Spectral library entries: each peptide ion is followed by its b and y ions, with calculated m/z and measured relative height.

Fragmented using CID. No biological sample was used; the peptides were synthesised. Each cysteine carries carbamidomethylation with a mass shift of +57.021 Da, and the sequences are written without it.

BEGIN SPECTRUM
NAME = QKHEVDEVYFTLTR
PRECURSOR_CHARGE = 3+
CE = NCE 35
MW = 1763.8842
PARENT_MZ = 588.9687
           Ion m/z Relative intensity                ion
========================================================
           175.119                  2                 y1
           245.653                  4               y4^2
           276.167                 12                 y2
           311.669                  5               b5^2
           319.187                  5               y5^2
           369.182                  6               b6^2
           389.251                 24                 y3
           394.220                  2                 b3
           400.719                 15               y6^2
           433.704                  5               b7^2
           450.253                  3               y7^2
           483.238                 37               b8^2
           490.298                 71                 y4
           514.774                  1               y8^2
           523.262                  3                 b4
           564.770                 31               b9^2
           572.288                  3               y9^2
           621.822                  2              y10^2
           622.331                  3                 b5
           637.367                100                 y5
           638.304                 58              b10^2
           686.343                  1              y11^2
           688.828                 10              b11^2
           737.358                  7                 b6
           745.370                  9              b12^2
           754.873                 11              y12^2
           795.894                  3              b13^2
           800.430                 89                 y6
           866.400                  3                 b7
           899.499                  8                 y7
           965.469                  9                 b8
          1028.541                  7                 y8
          1128.532                  2                 b9
          1143.568                  2                 y9
END SPECTRUM

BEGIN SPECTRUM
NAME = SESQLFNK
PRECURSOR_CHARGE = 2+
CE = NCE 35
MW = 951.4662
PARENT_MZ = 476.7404
           Ion m/z Relative intensity                ion
========================================================
           147.113                  3                 y1
           217.082                 40                 b2
           261.156                 13                 y2
           304.114                  5                 b3
           368.703                  6               y6^2
           408.224                 22                 y3
           432.173                  5                 b4
           433.224                  4               y7^2
           521.308                 16                 y4
           545.257                 14                 b5
           649.367                  9                 y5
           692.325                  8                 b6
           736.399                100                 y6
           806.368                  7                 b7
END SPECTRUM

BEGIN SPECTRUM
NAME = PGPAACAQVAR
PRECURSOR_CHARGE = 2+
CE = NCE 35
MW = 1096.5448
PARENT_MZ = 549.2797
           Ion m/z Relative intensity                ion
========================================================
           175.119                  3                 y1
           246.156                  4                 y2
           252.134                  3                 b3
           272.664                  2               y5^2
           323.171                  7                 b4
           345.224                  4                 y3
           394.208                 13                 b5
           472.243                100               y9^2
           500.753                 22              y10^2
           544.320                  9                 y5
           625.276                  2                 b7
           704.351                 35                 y6
           753.335                  3                 b8
           775.388                 26                 y7
           846.425                  7                 y8
           852.403                  3                 b9
           923.440                  4                b10
           943.478                  7                 y9
          1000.499                  7                y10
END SPECTRUM

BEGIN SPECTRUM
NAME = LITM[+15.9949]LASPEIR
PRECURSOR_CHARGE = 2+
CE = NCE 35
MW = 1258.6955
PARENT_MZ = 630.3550
           Ion m/z Relative intensity                ion
========================================================
           227.175                  4                 b2
           288.203                  7                 y2
           301.169                  1               y5^2
           328.223                  4                 b3
           393.229                  1               y7^2
           417.246                  2                 y3
           466.747                  4               y8^2
           475.258                  9                 b4
           514.298                 51                 y4
           517.271                100               y9^2
           573.813                 12              y10^2
           588.343                 35                 b5
           601.330                 89                 y5
           659.380                 32                 b6
           672.367                 57                 y6
           746.412                 27                 b7
           785.452                 19                 y7
           843.464                  2                 b8
           932.487                  9                 y8
           972.507                  5                 b9
          1033.535                 20                 y9
          1085.591                 14                b10
END SPECTRUM

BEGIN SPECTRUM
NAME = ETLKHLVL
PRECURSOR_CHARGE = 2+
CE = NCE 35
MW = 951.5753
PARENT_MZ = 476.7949
           Ion m/z Relative intensity                ion
========================================================
           231.170                 26                 y2
           344.182                  6                 b3
           361.750                 23               y6^2
           411.248                100               b7^2
           412.274                 51               y7^2
           609.336                 11                 b5
           722.420                 46                 b6
           821.488                 11                 b7
END SPECTRUM

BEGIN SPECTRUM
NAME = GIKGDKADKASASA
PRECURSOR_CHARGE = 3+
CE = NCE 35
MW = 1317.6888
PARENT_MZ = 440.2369
           Ion m/z Relative intensity                ion
========================================================
           171.113                  4                 b2
           177.087                 14                 y2
           248.124                  2                 y3
           299.208                  2                 b3
           300.179                  4               b6^2
           335.156                  1                 y4
           335.698                  9               b7^2
           356.229                  2                 b4
           360.680                  7               y8^2
           393.211                 13               b8^2
           406.193                  3                 y5
           424.727                 42               y9^2
           457.259                  3               b9^2
           471.256                 12                 b5
           482.241                  4              y10^2
           492.777                  3              b10^2
           510.751                 50              y11^2
           534.288                  9                 y6
           536.293                 19              b11^2
           571.812                 70              b12^2
           574.799                 60              y12^2
           599.351                 12                 b6
           615.328                100              b13^2
           631.341                  4              y13^2
           649.315                 15                 y7
           720.352                  9                 y8
           785.415                  2                 b8
END SPECTRUM

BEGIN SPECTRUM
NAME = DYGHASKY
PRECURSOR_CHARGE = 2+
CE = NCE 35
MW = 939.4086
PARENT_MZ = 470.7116
           Ion m/z Relative intensity                ion
========================================================
           182.081                 25                 y1
           234.626                  1               y4^2
           279.098                 12                 b2
           303.156                 15               y5^2
           310.176                 10                 y2
           331.666                 33               y6^2
           336.119                  4                 b3
           380.175                 17               b7^2
           397.208                 14                 y3
           413.198                100               y7^2
           544.215                 18                 b5
           605.304                 11                 y5
           631.247                 19                 b6
           662.326                 44                 y6
           759.342                 29                 b7
END SPECTRUM

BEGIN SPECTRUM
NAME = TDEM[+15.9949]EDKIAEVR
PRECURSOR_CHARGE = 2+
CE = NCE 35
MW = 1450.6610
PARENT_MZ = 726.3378
           Ion m/z Relative intensity                ion
========================================================
           274.187                 89                 y2
           346.124                  7                 b3
           403.230                 15                 y3
           415.740                  4               y7^2
           474.267                 44                 y4
           493.160                 11                 b4
           553.779                 22               y9^2
           587.351                 48                 y5
           618.300                100              y10^2
           622.202                 11                 b5
           639.282                 11              b11^2
           675.814                 22              y11^2
           715.446                 70                 y6
           737.229                  7                 b6
           830.473                 33                 y7
           865.324                 15                 b7
           959.516                 26                 y8
           978.408                 26                 b8
          1049.446                  7                 b9
          1106.551                  7                 y9
          1178.488                 48                b10
          1277.557                 11                b11
END SPECTRUM

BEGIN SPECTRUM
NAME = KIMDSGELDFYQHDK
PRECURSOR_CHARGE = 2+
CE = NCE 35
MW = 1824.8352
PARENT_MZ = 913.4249
           Ion m/z Relative intensity                ion
========================================================
           262.140                  2                 y2
           373.227                  5                 b3
           381.179                  5               b7^2
           399.199                 15                 y3
           488.254                 32                 b4
           527.257                  8                 y4
           575.286                  3                 b5
           597.775                  1               y9^2
           632.307                  3                 b6
           669.802                 11              y11^2
           690.321                 20                 y5
           727.315                  4              y12^2
           761.350                 18                 b7
           782.859                  8              b13^2
           792.835                 44              y13^2
           837.389                 80                 y6
           840.372                100              b14^2
           849.377                 73              y14^2
           874.434                 20                 b8
           952.416                 35                 y7
           989.461                 61                 b9
          1065.500                 35                 y8
          1136.529                 16                b10
          1194.543                 10                 y9
          1251.564                 29                y10
          1299.593                 17                b11
          1338.596                 80                y11
          1427.651                 27                b12
          1453.623                 26                y12
          1564.710                  9                b13
          1584.663                 23                y13
          1679.737                  3                b14
          1697.748                  6                y14
END SPECTRUM

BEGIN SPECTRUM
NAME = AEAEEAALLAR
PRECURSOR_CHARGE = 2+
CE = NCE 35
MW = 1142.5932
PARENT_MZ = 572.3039
           Ion m/z Relative intensity                ion
========================================================
           175.119                  9                 y1
           201.087                 29                 b2
           246.156                 57                 y2
           272.124                 15                 b3
           359.240                 88                 y3
           401.167                 26                 b4
           436.745                  2               y8^2
           472.324                 99                 y4
           530.209                 25                 b5
           536.785                  5              y10^2
           543.361                 77                 y5
           601.246                 35                 b6
           614.398                 76                 y6
           672.284                 44                 b7
           743.441                 71                 y7
           785.368                 70                 b8
           872.484                 37                 y8
           898.452                 71                 b9
           943.521                100                 y9
           969.489                 25                b10
END SPECTRUM